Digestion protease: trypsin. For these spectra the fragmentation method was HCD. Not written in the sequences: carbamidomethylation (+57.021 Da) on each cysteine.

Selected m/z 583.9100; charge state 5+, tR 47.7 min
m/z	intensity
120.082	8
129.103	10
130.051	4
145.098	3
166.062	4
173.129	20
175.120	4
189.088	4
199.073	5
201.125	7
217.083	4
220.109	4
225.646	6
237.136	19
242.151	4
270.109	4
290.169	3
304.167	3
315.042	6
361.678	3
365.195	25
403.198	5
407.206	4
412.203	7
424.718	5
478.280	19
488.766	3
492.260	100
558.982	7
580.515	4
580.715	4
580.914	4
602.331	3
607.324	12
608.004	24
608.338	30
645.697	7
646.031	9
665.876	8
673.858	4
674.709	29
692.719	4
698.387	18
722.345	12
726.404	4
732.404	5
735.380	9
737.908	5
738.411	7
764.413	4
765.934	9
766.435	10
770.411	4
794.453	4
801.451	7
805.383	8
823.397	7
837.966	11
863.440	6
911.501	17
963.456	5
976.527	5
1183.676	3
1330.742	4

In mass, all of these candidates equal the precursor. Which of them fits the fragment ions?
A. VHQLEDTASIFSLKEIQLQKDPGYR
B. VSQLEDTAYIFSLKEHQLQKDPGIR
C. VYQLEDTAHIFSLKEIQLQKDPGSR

A.

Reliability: probable, 90%
Annotation:
| m/z | ion |
|---|---|
| 120.082 | F immonium |
| 173.129 | internal SI-CO |
| 175.120 | y1 |
| 189.088 | internal DT-CO |
| 199.073 | internal DT-H2O |
| 201.125 | internal SI |
| 217.083 | internal DT |
| 237.136 | b2 |
| 242.151 | internal QL |
| 270.109 | internal DPG |
| 304.167 | b5++ |
| 361.678 | b6++ |
| 365.195 | b3 |
| 403.198 | b7-H2O++ |
| 412.203 | b7++ |
| 478.280 | b4 |
| 488.766 | y8++ |
| 492.260 | y4 |
| 558.982 | y14+++ |
| 607.324 | b5 |
| 608.004 | y15+++ |
| 608.338 | y15+++ isotope |
| 645.697 | y16+++ |
| 646.031 | y16+++ isotope |
| 673.858 | y11++ |
| 674.709 | y17+++ |
| 698.387 | y18+++ |
| 722.345 | b6 |
| 735.380 | y6 |
| 737.908 | y12++ |
| 738.411 | y12++ isotope |
| 794.453 | y13++ |
| 805.383 | b7-H2O |
| 823.397 | b7 |
| 837.966 | y14++ |
| 863.440 | y7 |
| 911.501 | y15++ |
| 963.456 | b9-H2O |
| 976.527 | y8 |